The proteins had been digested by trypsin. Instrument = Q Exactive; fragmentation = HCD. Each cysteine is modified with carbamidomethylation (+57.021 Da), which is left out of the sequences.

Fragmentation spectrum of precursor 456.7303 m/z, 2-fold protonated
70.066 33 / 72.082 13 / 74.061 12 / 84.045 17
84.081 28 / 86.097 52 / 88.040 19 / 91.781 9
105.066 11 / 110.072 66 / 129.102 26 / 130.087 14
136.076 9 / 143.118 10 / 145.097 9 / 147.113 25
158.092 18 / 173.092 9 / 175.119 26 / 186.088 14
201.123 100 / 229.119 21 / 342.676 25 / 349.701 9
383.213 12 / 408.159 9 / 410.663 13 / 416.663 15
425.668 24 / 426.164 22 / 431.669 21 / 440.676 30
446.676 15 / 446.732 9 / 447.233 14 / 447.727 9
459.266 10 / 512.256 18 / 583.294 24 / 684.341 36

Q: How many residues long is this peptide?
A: It has 8 residues.

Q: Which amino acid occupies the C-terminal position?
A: Residue: arginine (R).

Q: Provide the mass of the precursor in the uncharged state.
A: Take the m/z, subtract 1.00728, multiply what remains by 2, and you get 911.446 Da.

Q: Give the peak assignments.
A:
175.119 → y1
383.213 → y3
512.256 → y4
583.294 → y5
684.341 → y6
342.676 → y6 2+
229.119 → b2
158.092 → y1-NH3
88.040 → a1
201.123 → a2
447.727 → precursor-H2O 2+
145.097 → int TA-CO
173.092 → int TA
74.061 → imm(T)
84.045 → imm(E-H2O)
86.097 → imm(L/I)
110.072 → imm(H)

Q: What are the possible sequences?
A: DLTAEHAR, near certain